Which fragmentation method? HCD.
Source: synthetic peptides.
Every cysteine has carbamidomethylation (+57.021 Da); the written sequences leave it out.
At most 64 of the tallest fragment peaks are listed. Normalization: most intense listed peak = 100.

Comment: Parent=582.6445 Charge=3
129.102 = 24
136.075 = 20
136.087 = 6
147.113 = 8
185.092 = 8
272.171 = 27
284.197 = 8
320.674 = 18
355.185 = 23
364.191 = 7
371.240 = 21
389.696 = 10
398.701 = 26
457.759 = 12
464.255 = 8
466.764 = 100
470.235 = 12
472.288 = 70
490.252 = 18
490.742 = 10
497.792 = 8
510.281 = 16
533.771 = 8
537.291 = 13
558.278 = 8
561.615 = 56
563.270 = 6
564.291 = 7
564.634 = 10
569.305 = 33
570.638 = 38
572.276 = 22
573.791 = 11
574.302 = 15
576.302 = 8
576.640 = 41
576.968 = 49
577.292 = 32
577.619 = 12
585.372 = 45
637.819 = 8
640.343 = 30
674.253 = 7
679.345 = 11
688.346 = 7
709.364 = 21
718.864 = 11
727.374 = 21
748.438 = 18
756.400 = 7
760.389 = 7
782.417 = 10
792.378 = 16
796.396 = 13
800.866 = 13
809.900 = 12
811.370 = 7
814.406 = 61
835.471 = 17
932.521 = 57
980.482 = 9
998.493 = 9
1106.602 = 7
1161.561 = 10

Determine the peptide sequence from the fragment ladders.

The precursor appears at m/z 582.6445 with charge 3+; its neutral mass is 1744.912 Da.

Take water plus a proton (19.018) as the start and read the y series from the C-terminus:
y2 272.171: +253.153 = a gap (could be P + R, in either order)
y3 371.240: +99.069 = V
y4 472.288: +101.048 = T
y5 585.372: +113.084 = L/I
y6 748.438: +163.066 = Y
y7 835.471: +87.033 = S
y8 932.521: +97.050 = P
Intact peptide (MH+) less the final y ion: 813.40 = a gap that this step does not resolve

b series, read from the N-terminus, starting from a proton (1.007):
b? 470.235: +469.228 = a gap that this step does not resolve
b? 569.305: +99.070 = V
b? 640.343: +71.038 = A
b? 727.374: +87.031 = S
b? 814.406: +87.032 = S
b? 998.493: +184.087 = a gap (could be P + S, in either order)
b? 1161.561: +163.068 = Y

So far the sequence reads [469.228]VASSPSYLTV[253.153], with masses in place of the unread parts. L is written for L/I.

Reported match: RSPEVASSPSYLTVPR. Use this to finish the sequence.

The gap of 469.228 is RSPE, calculated 469.228.
The gap of 253.153 is PR, calculated 253.154.
Whole peptide: calculated 1744.911 Da, measured 1744.912.

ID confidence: firm
Fragment matches: {"Y immonium": 136.075, "internal SP": 185.092, "y2": 272.171, "b6^2": 320.674, "b7-18^2": 355.185, "b7^2": 364.191, "y3": 371.240, "b8-18^2": 398.701, "y8-18^2": 457.759, "y8^2": 466.764, "b4": 470.235, "y4": 472.288, "b10-18^2": 490.742, "y9^2": 510.281, "b5": 569.305, "b11-18^2": 572.276, "p-18^3": 576.640, "p-17^3": 576.968, "y5": 585.372, "b12^2": 637.819, "b6": 640.343, "b13-18^2": 679.345, "b13^2": 688.346, "b7-18": 709.364, "b7": 727.374, "y6": 748.438, "b8-18": 796.396, "b8": 814.406, "y7": 835.471, "y8": 932.521, "b10-18": 980.482, "b10": 998.493, "b11": 1161.561}